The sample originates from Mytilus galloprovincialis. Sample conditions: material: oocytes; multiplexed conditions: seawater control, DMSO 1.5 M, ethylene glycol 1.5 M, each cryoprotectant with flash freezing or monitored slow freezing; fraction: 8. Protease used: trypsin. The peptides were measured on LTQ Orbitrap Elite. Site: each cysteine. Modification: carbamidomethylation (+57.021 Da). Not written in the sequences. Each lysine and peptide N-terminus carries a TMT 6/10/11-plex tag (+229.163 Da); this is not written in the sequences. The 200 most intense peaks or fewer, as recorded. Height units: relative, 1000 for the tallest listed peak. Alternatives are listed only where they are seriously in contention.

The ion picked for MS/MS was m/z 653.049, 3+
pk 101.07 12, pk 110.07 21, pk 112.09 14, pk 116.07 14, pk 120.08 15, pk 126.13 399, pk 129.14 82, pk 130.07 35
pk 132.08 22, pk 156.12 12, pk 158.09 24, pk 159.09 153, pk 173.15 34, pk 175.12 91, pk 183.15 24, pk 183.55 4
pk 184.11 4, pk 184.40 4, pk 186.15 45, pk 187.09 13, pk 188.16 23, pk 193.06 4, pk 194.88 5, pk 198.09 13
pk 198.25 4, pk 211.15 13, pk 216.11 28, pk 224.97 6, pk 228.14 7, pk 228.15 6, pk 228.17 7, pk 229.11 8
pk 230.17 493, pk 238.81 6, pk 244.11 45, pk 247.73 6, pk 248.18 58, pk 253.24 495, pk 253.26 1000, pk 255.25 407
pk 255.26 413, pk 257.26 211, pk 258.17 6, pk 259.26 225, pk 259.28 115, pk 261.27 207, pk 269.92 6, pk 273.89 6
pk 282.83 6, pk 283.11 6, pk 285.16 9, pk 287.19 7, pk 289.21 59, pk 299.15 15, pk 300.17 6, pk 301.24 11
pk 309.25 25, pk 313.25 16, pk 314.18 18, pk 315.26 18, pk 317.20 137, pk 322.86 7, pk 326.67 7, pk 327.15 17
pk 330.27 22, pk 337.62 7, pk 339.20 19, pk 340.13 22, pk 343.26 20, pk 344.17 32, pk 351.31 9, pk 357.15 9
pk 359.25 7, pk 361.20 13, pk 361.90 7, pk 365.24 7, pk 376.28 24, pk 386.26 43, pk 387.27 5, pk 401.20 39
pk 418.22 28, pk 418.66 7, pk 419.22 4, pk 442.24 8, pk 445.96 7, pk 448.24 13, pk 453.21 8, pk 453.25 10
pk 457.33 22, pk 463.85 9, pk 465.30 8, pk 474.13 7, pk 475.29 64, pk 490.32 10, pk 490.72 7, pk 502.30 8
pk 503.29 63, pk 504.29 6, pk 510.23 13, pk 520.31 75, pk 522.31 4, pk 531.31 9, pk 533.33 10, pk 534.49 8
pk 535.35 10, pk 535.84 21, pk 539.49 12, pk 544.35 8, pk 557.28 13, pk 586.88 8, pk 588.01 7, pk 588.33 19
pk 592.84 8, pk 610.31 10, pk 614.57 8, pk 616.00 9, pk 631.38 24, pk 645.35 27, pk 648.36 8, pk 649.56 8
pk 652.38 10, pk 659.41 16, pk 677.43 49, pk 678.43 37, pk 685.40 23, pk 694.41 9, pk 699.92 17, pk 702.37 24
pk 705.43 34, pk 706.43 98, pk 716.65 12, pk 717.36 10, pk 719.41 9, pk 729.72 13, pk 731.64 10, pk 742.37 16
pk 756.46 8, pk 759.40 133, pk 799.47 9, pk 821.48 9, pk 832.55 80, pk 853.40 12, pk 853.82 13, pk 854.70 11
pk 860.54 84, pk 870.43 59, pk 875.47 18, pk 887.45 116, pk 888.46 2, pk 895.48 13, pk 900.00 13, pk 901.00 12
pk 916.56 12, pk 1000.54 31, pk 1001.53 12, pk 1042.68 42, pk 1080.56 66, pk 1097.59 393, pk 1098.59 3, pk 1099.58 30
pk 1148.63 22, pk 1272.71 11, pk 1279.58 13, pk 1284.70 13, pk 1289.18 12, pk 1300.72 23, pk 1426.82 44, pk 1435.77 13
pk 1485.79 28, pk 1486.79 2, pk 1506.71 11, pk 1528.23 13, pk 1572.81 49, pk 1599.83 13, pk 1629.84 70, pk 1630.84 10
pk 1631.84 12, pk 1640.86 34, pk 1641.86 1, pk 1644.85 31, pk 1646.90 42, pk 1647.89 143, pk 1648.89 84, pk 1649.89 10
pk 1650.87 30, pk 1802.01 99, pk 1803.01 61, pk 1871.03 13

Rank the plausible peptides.
SWKPLQGGGGLGWR
P(correct): 0.99

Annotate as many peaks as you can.
Imm-Q (101.07), Imm-R-NH3 (112.09), reporter ion (126.13), reporter ion (129.14), y1-NH3+ (158.09), Imm-W (159.09), y1+ (175.12), int(GGL) (228.14), tag ion (230.17), int(GGGL) (285.16), a1+ (289.21), b1+ (317.20), int(PLQ) (339.20), y2-NH3+ (344.17), y2+ (361.20), y3-NH3+ (401.20), y3+ (418.22), y3+ isotope (419.22), int(PLQGG) (453.25), a2+ (475.29), b2+ (503.29), b2+ isotope (504.29), y4+ (531.31), b5++ (535.84), y5+ (588.33), y6+ (645.35), b9++ (685.40), y7+ (702.37), y12-NH3++ (719.41), y8-NH3+ (742.37), y8+ (759.40), a3+ (832.55), b3+ (860.54), y9-NH3+ (870.43), y9+ (887.45), y9+ isotope (888.46), y10+ (1000.54), y11-NH3+ (1080.56), y11+ (1097.59), y11+ isotope (1098.59), b10+ (1426.82)

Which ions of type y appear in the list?
y1, y2, y3, y4, y5, y6, y7, y8, y9, y10 and y11.

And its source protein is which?
Eukaryotic translation initiation factor 3 subunit A (MGAL_10B047468, A0A8B6EYI6), residues 888 to 901.